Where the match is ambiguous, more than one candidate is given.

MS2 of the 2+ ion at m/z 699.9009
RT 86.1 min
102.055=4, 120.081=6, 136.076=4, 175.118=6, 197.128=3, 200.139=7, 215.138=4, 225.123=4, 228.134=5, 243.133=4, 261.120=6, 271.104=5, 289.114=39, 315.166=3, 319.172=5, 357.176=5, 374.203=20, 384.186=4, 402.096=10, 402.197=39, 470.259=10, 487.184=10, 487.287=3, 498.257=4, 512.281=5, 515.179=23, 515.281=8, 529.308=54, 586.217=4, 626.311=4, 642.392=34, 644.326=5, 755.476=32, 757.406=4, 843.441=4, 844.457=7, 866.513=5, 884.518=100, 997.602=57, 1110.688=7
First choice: SSNLIEILPISGR
ID confidence: very high
Modifications: none | Formula: C61H107N17O20 | Theoretical neutral mass: 1397.7878 Da | Intensity explained: 87% | Cleavages seen: 8 of 12
Identified fragments:
* 102.055 = immonium E
* 175.118 = y1
* 200.139 = NL-CO internal
* 215.138 = IE-CO internal
* 225.123 = IE-H2O internal
* 228.134 = NL internal
* 243.133 = IE internal
* 261.120 = a3
* 271.104 = b3-H2O
* 289.114 = b3
* 315.166 = SNL internal
* 319.172 = y3
* 374.203 = a4
* 384.186 = b4-H2O
* 402.197 = b4
* 470.259 = NLIE internal
* 487.287 = a5
* 498.257 = b5-NH3
* 512.281 = y5-NH3
* 515.281 = b5
* 529.308 = y5
* 626.311 = b6-H2O
* 642.392 = y6
* 644.326 = b6
* 755.476 = y7
* 757.406 = b7
* 866.513 = y8-H2O
* 884.518 = y8
* 997.602 = y9
* 1110.688 = y10

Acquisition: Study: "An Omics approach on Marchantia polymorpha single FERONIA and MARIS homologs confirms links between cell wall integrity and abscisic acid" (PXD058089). The sample comes from Marchantia polymorpha. Sample conditions: run type: fraction series; material: thallus with rhizoids; pooled conditions: Tak-1, Tak-2, Mpfer-1, Mpmri-1; extract: strong cation exchange fractionation; fraction: SCX fraction 5. The sample was digested using trypsin. The mass spectrometer used was Q Exactive Plus, with HCD as the fragmentation method.